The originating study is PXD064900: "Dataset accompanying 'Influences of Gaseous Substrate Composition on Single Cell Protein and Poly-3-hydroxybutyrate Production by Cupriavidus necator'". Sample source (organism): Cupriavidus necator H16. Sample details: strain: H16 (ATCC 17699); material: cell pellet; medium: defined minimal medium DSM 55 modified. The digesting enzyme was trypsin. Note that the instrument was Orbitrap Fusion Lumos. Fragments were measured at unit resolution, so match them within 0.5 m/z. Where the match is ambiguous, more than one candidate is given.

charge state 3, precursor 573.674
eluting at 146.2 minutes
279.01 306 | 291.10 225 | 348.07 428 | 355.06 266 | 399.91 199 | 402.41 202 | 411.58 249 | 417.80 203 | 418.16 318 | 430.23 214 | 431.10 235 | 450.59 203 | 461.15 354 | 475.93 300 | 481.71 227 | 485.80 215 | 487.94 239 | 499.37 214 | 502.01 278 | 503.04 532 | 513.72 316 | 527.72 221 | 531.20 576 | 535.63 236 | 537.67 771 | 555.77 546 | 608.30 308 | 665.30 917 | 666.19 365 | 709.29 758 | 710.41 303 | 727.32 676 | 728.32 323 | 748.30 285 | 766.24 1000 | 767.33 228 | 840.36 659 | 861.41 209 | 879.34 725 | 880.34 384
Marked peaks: {"y3 +SGK": 291.10, "y4 +G": 348.07, "y5 +L": 461.15, "y6 +F": 608.30, "y7 +G": 665.30, "y8 +T": 766.24, "y9 +L": 879.34, "b4": 430.23, "b7 +PVT": 727.32, "b8 +I": 840.36, "b10++ +LT": 527.72, "y8-H2O": 748.30, "y9-H2O": 861.41, "y9-H2O++": 431.10, "b7-H2O": 709.29, "y7 13C": 666.19, "b7-H2O 13C": 710.41, "b7 13C": 728.32, "y8 13C": 767.33, "y9 13C": 880.34}
Best candidate: SKLTPVTILTGFLGSGK
Certainty: high
Could also be: n/a
PTMs: none
Monoisotopic mass: 1717.9978 Da
Matched intensity: 58%
Cleavages seen: 9 of 16
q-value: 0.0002